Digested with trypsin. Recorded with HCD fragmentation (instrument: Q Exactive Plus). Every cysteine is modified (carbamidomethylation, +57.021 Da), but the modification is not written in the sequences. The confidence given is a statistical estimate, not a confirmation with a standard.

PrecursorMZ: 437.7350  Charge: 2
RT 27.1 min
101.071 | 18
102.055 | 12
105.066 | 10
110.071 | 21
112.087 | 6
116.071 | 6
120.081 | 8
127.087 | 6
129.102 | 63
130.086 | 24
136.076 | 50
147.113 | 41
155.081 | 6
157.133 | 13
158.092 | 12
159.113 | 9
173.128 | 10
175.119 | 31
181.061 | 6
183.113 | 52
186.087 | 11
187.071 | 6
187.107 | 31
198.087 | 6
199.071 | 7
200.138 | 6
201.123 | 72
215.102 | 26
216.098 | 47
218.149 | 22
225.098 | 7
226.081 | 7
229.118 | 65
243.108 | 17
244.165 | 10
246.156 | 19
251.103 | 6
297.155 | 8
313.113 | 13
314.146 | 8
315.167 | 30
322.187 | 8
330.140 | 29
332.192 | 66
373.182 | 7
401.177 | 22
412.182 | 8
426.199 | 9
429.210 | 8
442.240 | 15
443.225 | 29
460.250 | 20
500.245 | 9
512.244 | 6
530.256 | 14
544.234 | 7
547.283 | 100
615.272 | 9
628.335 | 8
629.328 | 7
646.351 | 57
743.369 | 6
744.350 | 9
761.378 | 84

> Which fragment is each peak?
147.113,y1
218.149,y2
332.192,y3
460.250,y4
547.283,y5
646.351,y6
761.378,y7
229.118,b2
129.102,y1-H2O
130.086,y1-NH3
200.138,y2-H2O
315.167,y3-NH3
442.240,y4-H2O
443.225,y4-NH3
530.256,y5-NH3
628.335,y6-H2O
629.328,y6-NH3
743.369,y7-H2O
744.350,y7-NH3
201.123,a2
158.092,internal NA-CO
159.113,internal VS-CO
186.087,internal NA
187.107,internal VS
198.087,internal SQ-H2O
215.102,internal DV
216.098,internal SQ
243.108,internal QN
314.146,internal QNA
330.140,internal SQN
401.177,internal SQNA
429.210,internal VSQN
101.071,imm. Q

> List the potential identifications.
1. IDVSQNAK - 0.99

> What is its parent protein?
Heat shock 70 kDa protein 14 (HSP70-14, Q9S7C0), residues 252 to 259 (not unique: other genes encoding it, 7).